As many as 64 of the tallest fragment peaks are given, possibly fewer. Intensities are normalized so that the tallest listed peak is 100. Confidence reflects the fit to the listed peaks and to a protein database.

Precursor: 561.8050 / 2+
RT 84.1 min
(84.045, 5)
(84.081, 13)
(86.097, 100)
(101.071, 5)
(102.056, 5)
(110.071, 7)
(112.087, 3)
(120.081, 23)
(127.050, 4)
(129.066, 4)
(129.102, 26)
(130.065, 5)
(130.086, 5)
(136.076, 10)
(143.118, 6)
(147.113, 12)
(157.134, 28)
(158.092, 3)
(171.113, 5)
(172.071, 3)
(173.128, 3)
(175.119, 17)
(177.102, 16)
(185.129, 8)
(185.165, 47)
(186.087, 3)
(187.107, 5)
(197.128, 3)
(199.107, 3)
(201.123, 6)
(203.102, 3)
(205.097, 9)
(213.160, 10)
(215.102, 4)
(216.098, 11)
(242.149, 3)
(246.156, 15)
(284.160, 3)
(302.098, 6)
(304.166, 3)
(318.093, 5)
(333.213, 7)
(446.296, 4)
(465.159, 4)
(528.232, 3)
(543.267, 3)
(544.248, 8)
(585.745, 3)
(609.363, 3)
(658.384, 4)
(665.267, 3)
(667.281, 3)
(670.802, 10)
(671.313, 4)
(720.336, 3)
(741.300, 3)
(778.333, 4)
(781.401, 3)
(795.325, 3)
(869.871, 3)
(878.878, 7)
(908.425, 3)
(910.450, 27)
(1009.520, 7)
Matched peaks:
147.11 → y1 +K
333.21 → y3 +SV
446.30 → y4 +L
609.36 → y5 +Y
910.45 → y8 +DDA
1009.52 → y9 +V
213.16 → b2 +LV
129.10 → y1-H2O
130.09 → y1-NH3
185.17 → a2
173.13 → internal-LS-CO
187.11 → internal-SV
201.12 → internal-LS
215.10 → internal-VD
302.10 → internal-DDA
465.16 → internal-DDAY
84.08 → imm(K-NH3)
86.10 → imm(L/I)
136.08 → imm(Y)
Call: LVDDAYLSVK
Reliability: secure
Elemental formula: C51H83N11O17
Calculated mass: 1121.5968 Da
Mass error: -1.2 ppm
Residues whose order the peaks leave open: D3-A5, S8-V9

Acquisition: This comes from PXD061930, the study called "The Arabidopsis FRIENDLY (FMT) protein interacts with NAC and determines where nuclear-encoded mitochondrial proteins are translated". This one is from Arabidopsis thaliana. Sample details: material: seedlings; time: 8 days growth, 6 h biotin labelling; medium: liquid medium; extract: streptavidin-purified biotinylated proteins, on-bead trypsin digest. The digestion used trypsin. These spectra were measured on Q Exactive Plus.